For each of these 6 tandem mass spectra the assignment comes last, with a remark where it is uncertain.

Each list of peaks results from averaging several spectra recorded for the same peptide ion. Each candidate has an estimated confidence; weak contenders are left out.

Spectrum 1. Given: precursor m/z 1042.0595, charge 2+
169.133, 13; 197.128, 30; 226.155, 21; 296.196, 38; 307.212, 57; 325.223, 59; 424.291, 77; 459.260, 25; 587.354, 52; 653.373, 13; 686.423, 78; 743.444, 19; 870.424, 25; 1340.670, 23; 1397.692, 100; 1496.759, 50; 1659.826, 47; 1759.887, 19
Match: KPVVYVGGGAITAGC(cam)HQQLK
Estimated confidence: probable, 90%
Modified residues: carbamidomethylation on C15; Calculated mass: 2082.1044 Da; Share of listed intensity explained: 98%; Protein match: Acetolactate synthase isozyme 3 large subunit (ilvI, P00893)
Identified fragments:
653.373: y5
870.424: y7
1340.670: y13
1397.692: y14
1496.759: y15
1659.826: y16
226.155: b2
325.223: b3
424.291: b4
587.354: b5
686.423: b6
743.444: b7
307.212: b3-H2O
169.133: PV-CO internal
197.128: PV internal
296.196: PVV internal
459.260: PVVY internal

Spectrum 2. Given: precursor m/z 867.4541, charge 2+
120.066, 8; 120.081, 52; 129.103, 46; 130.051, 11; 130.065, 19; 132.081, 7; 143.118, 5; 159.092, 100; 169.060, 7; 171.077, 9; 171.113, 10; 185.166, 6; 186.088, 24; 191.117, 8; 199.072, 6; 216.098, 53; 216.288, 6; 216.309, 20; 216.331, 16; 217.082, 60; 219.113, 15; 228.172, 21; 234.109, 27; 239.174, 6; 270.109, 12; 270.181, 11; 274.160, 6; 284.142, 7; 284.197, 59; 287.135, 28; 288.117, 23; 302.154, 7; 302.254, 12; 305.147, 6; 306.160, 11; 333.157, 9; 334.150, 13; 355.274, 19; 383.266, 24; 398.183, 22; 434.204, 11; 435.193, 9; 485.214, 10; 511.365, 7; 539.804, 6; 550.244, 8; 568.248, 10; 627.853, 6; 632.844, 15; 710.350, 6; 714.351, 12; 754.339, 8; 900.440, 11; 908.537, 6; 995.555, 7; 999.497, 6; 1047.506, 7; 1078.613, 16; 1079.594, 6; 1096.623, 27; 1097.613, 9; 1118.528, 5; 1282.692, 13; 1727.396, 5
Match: LGIVKPWNSTWFANT
Estimated confidence: secure, 99%
Modified residues: none; Calculated mass: 1732.8937 Da; Share of listed intensity explained: 73%; Protein match: Small ribosomal subunit protein uS3 (rpsC, P0A7V3)
Identified fragments:
120.066: y1
234.109: y2
305.147: y3
171.113: b2
284.197: b3
383.266: b4
511.365: b5
908.537: b8
995.555: b9
1096.623: b10
1282.692: b11
216.098: y2-H2O
217.082: y2-NH3
287.135: y3-H2O
288.117: y3-NH3
434.204: y4-H2O
435.193: y4-NH3
1078.613: b10-H2O
1079.594: b10-NH3
539.804: b10-H2O^2
632.844: b11-H2O^2
143.118: a2
355.274: a4
186.088: AN internal
191.117: FA-CO internal
219.113: FA internal
228.172: VK internal
270.181: GIV internal
284.142: PW internal
306.160: WF-CO internal
333.157: FAN internal
334.150: WF internal
398.183: PWN internal
485.214: PWNS internal
120.081: imm. F
159.092: imm. W
1097.613: b10 iso1

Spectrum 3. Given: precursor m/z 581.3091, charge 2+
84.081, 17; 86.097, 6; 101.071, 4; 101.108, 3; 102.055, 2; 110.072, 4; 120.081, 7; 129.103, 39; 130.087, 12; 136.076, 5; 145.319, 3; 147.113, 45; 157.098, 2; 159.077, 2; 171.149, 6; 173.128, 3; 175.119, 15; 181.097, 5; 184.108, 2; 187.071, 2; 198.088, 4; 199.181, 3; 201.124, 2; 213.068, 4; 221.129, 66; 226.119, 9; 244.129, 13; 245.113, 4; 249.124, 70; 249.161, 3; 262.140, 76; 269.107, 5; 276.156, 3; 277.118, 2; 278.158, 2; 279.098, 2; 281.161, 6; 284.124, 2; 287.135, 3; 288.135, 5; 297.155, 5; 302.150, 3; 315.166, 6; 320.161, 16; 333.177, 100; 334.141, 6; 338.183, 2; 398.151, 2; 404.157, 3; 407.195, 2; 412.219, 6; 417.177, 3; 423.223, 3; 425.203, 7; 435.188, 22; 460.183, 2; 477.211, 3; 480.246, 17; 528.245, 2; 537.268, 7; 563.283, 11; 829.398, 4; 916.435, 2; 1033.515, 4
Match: KGQESEVTGVK
Estimated confidence: probable, 90%
Modified residues: none; Calculated mass: 1160.6037 Da; Share of listed intensity explained: 22%; Protein match: Elongation factor G (fusA, P0A6M8)
Identified fragments:
147.113: y1
1033.515: y10
916.435: b9
129.103: y1-H2O
130.087: y1-NH3
480.246: y9-NH3^2
297.155: b3-NH3
425.203: b4-H2O
101.108: a1
84.081: imm. K-NH3
101.071: imm. Q
102.055: imm. E

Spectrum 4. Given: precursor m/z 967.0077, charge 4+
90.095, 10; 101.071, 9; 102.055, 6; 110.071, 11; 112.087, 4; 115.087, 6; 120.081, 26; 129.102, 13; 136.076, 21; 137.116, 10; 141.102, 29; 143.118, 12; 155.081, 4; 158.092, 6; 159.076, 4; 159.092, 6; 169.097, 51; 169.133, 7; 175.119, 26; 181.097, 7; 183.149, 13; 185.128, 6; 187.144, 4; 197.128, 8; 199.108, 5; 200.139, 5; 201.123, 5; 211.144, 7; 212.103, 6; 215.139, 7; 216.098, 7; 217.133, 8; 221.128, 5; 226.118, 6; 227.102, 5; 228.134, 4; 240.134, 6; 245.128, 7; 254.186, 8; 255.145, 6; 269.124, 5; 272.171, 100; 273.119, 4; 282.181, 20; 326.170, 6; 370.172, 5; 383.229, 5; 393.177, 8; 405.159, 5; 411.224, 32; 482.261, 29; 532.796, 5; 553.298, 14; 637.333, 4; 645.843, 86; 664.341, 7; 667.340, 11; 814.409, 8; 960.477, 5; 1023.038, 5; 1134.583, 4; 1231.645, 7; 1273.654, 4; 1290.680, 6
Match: LGN(deam)PAEINRVAASQGVELGAGIEIVDPEVVRESYVGR
Estimated confidence: outside chance, 35%
Not ruled out: LGNPAEIN(deam)RVAASQGVELGAGIEIVDPEVVRESYVGR [outside chance, 25%]
Identified fragments (best match):
175.119: y1
532.796: y9^2
1290.680: y11
645.843: y11^2
1023.038: y19^2
158.092: y1-NH3
1273.654: y11-NH3
637.333: y11-NH3^2
143.118: a2
273.119: SQG internal
326.170: PEV internal
411.224: PAEI internal
101.071: imm. Q
102.055: imm. E
112.087: imm. R-NH3
136.076: imm. Y

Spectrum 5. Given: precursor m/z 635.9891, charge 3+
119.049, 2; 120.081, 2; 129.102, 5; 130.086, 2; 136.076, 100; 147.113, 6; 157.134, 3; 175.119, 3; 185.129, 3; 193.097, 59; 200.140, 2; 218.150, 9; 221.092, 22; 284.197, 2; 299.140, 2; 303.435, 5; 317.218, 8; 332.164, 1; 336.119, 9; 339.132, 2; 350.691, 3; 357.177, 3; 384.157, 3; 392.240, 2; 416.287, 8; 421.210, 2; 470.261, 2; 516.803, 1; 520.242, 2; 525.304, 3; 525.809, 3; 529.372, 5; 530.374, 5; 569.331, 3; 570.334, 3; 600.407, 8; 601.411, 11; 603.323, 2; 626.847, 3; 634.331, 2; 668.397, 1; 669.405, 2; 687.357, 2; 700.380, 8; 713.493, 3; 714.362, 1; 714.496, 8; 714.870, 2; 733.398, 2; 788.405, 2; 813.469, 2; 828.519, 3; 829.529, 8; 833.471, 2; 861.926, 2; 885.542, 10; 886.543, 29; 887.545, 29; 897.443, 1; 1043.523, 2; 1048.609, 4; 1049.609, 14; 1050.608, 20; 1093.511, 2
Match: LAM(ox)FGAQKDDLPEIWR
Estimated confidence: probable, 90%
Modified residues: oxidation on M3; Calculated mass: 1904.9455 Da; Share of listed intensity explained: 7%; Protein match: Nitrite reductase (NADH) large subunit (nirB, P08201)
Identified fragments:
175.119: y1
603.323: y4
700.380: y5
350.691: y5^2
813.469: y6
1043.523: y8
714.362: y12^2
185.129: b2
332.164: b3
1093.511: b10
157.134: a2
120.081: imm. F
714.870: y12^2 iso1

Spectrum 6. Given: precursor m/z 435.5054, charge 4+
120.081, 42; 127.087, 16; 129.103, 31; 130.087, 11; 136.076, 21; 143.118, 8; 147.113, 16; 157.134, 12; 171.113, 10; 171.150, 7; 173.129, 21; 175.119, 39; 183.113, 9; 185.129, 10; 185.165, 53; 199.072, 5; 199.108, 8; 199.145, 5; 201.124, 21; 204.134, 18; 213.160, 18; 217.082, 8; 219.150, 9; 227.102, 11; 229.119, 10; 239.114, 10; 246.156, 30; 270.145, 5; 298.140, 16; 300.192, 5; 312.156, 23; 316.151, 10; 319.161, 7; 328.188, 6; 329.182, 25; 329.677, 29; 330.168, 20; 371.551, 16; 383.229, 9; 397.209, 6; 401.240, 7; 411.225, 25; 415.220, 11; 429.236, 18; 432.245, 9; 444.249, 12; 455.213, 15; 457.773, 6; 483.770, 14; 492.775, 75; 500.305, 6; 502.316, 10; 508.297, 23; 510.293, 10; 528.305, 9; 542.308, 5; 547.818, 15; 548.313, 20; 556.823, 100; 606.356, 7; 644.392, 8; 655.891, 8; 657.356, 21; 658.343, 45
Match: LDTVVVPTNRPMIRK
Estimated confidence: secure, 99%
Modified residues: none; Calculated mass: 1737.9924 Da; Share of listed intensity explained: 41%; Protein match: Protein translocase subunit SecA (secA, P10408)
Identified fragments:
147.113: y1
644.392: y5
457.773: y7^2
508.297: y8^2
556.823: y9^2
371.551: y9^3
606.356: y10^2
655.891: y11^2
229.119: b2
330.168: b3
429.236: b4
528.305: b5
548.313: b10^2
129.103: y1-H2O
130.087: y1-NH3
547.818: y9-H2O^2
312.156: b3-H2O
411.225: b4-H2O
510.293: b5-H2O
201.124: a2
401.240: a4
500.305: a5
298.140: DTV-H2O internal
300.192: TVV internal
316.151: DTV internal
415.220: DTVV internal

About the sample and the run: This one is from Escherichia coli. For these spectra the fragmentation method was HCD.